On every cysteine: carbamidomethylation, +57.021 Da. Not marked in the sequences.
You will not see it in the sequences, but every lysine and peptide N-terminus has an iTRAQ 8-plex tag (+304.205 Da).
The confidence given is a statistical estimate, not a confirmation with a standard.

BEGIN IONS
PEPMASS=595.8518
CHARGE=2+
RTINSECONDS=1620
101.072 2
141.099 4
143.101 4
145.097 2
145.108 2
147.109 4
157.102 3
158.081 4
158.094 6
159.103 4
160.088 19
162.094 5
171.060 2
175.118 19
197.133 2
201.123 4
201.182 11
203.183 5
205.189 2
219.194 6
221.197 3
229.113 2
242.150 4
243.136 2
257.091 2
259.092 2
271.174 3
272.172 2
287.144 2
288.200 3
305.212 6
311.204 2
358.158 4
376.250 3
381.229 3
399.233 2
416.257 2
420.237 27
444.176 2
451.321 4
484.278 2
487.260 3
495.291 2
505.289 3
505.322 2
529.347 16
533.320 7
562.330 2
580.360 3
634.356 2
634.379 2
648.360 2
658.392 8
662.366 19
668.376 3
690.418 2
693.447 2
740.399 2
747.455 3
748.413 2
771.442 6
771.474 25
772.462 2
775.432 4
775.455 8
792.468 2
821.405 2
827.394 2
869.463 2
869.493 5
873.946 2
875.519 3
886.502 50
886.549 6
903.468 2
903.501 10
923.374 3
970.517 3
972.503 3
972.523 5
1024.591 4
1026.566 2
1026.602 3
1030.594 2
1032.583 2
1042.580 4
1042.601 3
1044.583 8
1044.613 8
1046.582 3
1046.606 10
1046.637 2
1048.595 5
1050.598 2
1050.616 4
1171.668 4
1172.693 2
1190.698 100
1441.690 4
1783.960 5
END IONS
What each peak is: {"175.118": "y_1", "288.200": "y_2", "416.257": "y_3", "529.347": "y_4", "658.392": "y_5", "771.474": "y_6", "420.237": "b_1", "533.320": "b_2", "662.366": "b_3", "775.455": "b_4", "903.501": "b_5", "158.094": "y_1-NH3", "271.174": "y_2-NH3", "399.233": "y_3-NH3", "505.322": "a_2", "634.379": "a_3", "747.455": "a_4", "1190.698": "precursor", "484.278": "internal IELQ", "305.212": "whole tag"}
Peptide matches:
1. DIELQIR: 99%
Modified residues: only the fixed ones
Share of listed intensity explained: 45%
Cleavages seen: 6 of 6
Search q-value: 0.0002
Observed mass: 1189.689 Da

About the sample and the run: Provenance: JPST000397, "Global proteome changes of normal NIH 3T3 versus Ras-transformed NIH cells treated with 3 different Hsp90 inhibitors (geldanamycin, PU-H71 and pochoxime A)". Sample species: Mus musculus. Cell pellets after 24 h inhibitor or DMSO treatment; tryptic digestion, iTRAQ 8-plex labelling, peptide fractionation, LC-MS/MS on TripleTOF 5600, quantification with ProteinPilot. Recorded for this sample: material: cultured fibroblast cells; time: 24 h treatment; medium: DMEM with 10% fetal bovine serum; mixed in run: normal NIH-3T3 and Ras-transformed NIH-3T3 cells treated with vehicle (DMSO), geldanamycin, PU-H71 or pochoxime A. The protein sample was treated with trypsin for digestion. For these measurements the instrument was TripleTOF 5600.